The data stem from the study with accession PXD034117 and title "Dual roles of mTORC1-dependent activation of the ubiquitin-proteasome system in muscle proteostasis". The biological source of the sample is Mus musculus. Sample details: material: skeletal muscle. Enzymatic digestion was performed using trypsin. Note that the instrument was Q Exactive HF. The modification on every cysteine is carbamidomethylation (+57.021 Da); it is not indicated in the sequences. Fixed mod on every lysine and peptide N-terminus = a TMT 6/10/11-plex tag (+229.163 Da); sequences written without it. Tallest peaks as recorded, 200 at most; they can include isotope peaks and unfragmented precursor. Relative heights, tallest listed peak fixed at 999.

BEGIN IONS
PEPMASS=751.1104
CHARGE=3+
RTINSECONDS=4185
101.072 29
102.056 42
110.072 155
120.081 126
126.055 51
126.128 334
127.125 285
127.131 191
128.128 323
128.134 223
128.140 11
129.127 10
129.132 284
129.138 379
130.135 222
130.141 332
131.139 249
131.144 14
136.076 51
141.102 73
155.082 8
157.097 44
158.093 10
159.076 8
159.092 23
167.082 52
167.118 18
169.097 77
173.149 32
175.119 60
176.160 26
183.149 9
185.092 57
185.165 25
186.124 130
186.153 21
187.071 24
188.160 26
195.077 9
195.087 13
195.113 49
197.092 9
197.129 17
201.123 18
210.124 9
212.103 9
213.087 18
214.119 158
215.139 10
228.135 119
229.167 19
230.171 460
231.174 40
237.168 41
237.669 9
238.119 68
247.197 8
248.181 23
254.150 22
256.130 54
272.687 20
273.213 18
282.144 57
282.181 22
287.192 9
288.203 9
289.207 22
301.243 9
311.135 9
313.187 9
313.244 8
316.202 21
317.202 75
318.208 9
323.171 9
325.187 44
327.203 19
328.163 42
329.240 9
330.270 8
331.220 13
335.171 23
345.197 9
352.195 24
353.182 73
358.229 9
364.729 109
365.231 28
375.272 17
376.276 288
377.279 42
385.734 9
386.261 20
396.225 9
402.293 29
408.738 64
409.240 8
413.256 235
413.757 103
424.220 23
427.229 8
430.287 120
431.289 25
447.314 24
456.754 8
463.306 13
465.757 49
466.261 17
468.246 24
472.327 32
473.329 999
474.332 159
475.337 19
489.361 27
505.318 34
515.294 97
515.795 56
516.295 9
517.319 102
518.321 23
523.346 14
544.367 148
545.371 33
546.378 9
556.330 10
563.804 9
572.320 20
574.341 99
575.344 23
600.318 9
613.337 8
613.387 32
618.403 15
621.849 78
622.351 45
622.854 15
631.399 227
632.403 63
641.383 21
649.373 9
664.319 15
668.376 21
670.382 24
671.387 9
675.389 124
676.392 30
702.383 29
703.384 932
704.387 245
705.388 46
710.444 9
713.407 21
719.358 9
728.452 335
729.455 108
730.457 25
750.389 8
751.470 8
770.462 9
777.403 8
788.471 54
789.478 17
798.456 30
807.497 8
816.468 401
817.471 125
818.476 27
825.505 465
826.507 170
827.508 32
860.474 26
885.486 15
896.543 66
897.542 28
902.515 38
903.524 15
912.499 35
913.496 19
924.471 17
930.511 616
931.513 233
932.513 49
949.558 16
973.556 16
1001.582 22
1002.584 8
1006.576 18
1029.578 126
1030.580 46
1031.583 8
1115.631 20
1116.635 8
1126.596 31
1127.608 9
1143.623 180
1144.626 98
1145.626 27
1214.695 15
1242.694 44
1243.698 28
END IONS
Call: SISGEINVNVIAPPSAPK
Chance of being right: 0.99
Could also be: none in contention
Molecular formula: C95[13C]8H173N23[15N]2O30 | Theoretical neutral mass: 2250.2989 Da | Mass error: +4.6 ppm | Intensity explained: 86% | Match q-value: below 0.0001 | Residues the ladder does not order: none
Assignments: 376.28 y1 +K, 473.33 y2 +P, 237.17 y2++, 544.37 y3 +A, 272.69 y3++, 631.40 y4 +S, 316.20 y4++, 728.45 y5 +P, 364.73 y5++, 825.51 y6 +P, 413.26 y6++, 896.54 y7 +A, 505.32 y8++ +I, 317.20 b1 +S, 430.29 b2 +I, 517.32 b3 +S, 574.34 b4 +G, 703.38 b5 +E, 816.47 b6 +I, 930.51 b7 +N, 1029.58 b8 +V, 1143.62 b9 +N, 1242.69 b10 +V, 613.39 y4-H2O, 710.44 y5-H2O, 807.50 y6-H2O, 902.52 y16-H2O++, 556.33 b4-H2O, 798.46 b6-H2O, 912.50 b7-H2O, 1126.60 b9-NH3, 289.21 a1, 402.29 a2, 675.39 a5, 788.47 a6, 1001.58 a8, 1115.63 a9, 1214.70 a10, 141.10 AP-CO internal, 157.10 PS-CO internal, 159.08 SA internal, 167.08 PS-H2O internal, 167.12 PP-CO internal, 169.10 AP internal, 185.09 PS internal, 186.12 NV-CO internal, 187.07 GE internal, 195.11 PP internal, 201.12 IS internal, 214.12 NV internal, 228.14 IN internal, 238.12 PSA-H2O internal, 256.13 PSA internal, 282.14 PPS internal, 282.18 IAP internal, 313.19 VNV internal, 327.20 INV internal, 328.16 NVN internal, 353.18 APPS internal, 427.23 NVNV internal, 102.06 immonium E, 230.17 tag ion, 126.13 tag reporter, 127.13 tag reporter, 127.13 tag reporter, 128.13 tag reporter, 128.13 tag reporter, 128.14 tag reporter, 129.13 tag reporter, 129.13 tag reporter, 129.14 tag reporter, 130.14 tag reporter, 130.14 tag reporter, 131.14 tag reporter, 131.14 tag reporter, 231.17 tag ion iso1, 237.67 y2++ iso1, 318.21 b1 iso1, 365.23 y5++ iso1, 377.28 y1 iso1, 413.76 y6++ iso1, 431.29 b2 iso1, 474.33 y2 iso1, 475.34 y2 iso2, 518.32 b3 iso1, 545.37 y3 iso1, 546.38 y3 iso2, 575.34 b4 iso1, 632.40 y4 iso1, 676.39 a5 iso1, 704.39 b5 iso1, 705.39 b5 iso2, 729.46 y5 iso1, 730.46 y5 iso2, 789.48 a6 iso1, 817.47 b6 iso1, 818.48 b6 iso2, 826.51 y6 iso1, 827.51 y6 iso2, 897.54 y7 iso1, 913.50 b7-H2O iso1, 931.51 b7 iso1, 932.51 b7 iso2, 1002.58 a8 iso1, 1030.58 b8 iso1, 1031.58 b8 iso2, 1116.64 a9 iso1, 1127.61 b9-NH3 iso1, 1144.63 b9 iso1, 1145.63 b9 iso2, 1243.70 b10 iso1